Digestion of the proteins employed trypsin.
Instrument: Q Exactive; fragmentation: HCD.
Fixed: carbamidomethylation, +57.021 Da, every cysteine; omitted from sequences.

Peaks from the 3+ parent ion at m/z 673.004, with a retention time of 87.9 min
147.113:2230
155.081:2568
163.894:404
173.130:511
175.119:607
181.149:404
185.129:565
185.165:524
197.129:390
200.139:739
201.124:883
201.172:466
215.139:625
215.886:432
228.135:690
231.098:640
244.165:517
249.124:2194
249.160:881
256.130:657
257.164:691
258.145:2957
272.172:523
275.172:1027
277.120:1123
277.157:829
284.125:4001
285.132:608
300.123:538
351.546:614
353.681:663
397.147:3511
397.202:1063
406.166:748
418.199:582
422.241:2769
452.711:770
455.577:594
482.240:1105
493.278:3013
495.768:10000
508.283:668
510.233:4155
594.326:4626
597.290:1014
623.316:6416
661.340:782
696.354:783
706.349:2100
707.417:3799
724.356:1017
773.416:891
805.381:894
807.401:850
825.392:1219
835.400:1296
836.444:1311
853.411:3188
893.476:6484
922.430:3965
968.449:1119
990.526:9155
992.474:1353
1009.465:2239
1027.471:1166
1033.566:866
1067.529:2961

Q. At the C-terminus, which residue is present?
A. The residue is lysine (K).

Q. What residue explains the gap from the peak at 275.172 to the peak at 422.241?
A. The peaks are 147.069 apart, matching phenylalanine (F) with residue mass 147.068.

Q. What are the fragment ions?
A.
ion	m/z
y_9(2+)	495.768
y_9	990.526
y_8	893.476
b_6	623.316
y_5	594.326
b_5	510.233
int. PGE	284.125
b_9-18	922.430
y_6	707.417
b_4	397.147
b_8	853.411
y_4	493.278
y_2-17	258.145
y_3	422.241
int. PG	155.081
b_10-18	1009.465
y_1	147.113
b_7-18	706.349
b_8-18	835.400
b_10	1027.471
a_5	482.240
y_2	275.172
b_7-18(2+)	353.681
int. TE	231.098
int. LT	215.139
b_8-18(2+)	418.199
int. LT-18	197.129

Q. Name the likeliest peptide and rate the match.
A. DSGHLLTESSPGELTAFQK (almost certain)

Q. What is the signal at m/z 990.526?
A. m/z 990.526 is y_9: the last 9 residues (PGELTAFQK), charge 1+.

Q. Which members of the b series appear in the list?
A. b4, b5, b6, b8 and b10.

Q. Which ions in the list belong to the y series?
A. y1, y2, y3, y4, y5, y6, y8 and y9.